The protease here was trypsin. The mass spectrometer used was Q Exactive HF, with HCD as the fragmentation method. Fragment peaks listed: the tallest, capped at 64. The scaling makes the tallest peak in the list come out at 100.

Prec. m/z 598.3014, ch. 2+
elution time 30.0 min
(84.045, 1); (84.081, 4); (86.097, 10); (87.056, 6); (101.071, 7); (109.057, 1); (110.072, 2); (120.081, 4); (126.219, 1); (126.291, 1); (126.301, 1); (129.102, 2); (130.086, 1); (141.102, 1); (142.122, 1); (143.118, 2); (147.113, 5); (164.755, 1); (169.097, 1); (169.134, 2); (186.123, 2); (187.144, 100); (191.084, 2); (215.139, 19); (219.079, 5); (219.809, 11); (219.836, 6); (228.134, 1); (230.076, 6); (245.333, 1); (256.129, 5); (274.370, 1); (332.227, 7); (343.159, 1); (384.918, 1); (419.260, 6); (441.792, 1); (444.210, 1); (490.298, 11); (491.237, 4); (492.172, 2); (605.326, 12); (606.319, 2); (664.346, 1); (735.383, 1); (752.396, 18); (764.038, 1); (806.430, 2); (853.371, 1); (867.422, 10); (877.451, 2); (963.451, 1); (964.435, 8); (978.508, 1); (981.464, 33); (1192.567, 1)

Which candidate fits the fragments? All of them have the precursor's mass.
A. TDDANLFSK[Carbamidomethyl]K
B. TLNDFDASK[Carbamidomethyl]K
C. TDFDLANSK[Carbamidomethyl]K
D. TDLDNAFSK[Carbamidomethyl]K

Answer: B

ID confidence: 0.90
Interpreted peaks:
imm(K-17)	84.081
imm(L/I)	86.097
imm(N)	87.056
imm(F)	120.081
y1-18	129.102
y1-17	130.086
y1	147.113
a2	187.144
b2	215.139
int LN	228.134
int ND	230.076
y2	332.227
int LND	343.159
y3	419.260
b4	444.210
y4	490.298
y8(2+)	491.237
int NDFD	492.172
y5	605.326
y6	752.396
y7	867.422
y8-18	963.451
y8-17	964.435
y8	981.464